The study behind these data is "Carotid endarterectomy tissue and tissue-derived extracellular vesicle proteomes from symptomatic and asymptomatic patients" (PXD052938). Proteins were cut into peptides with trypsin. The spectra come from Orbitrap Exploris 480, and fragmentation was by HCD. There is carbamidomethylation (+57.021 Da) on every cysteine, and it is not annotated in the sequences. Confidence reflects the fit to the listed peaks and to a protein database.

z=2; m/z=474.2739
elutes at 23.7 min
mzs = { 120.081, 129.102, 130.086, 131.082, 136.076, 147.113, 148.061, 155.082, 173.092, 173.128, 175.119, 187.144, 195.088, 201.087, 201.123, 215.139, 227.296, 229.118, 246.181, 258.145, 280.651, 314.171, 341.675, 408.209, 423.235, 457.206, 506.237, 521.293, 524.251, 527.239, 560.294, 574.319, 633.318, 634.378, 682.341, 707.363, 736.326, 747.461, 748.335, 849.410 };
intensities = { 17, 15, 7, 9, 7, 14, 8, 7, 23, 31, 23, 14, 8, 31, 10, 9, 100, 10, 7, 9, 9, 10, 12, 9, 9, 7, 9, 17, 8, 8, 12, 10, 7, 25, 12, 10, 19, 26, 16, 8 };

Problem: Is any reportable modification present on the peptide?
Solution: The answer is no.

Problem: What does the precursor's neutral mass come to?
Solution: Neutral mass: 946.533 Da; formula: (m/z − 1.00728) × 2.

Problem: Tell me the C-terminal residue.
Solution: It is lysine (K).

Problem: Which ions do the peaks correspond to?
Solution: y1 = 147.113 | y4 = 408.209 | y5 = 521.293 | y6 = 634.378 | y7 = 747.461 | b2 = 201.087 | b3 = 314.171 | y1-H2O = 129.102 | y1-NH3 = 130.086 | a2 = 173.092

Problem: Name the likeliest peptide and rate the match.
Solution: AEILLSSSK (prob. 99%)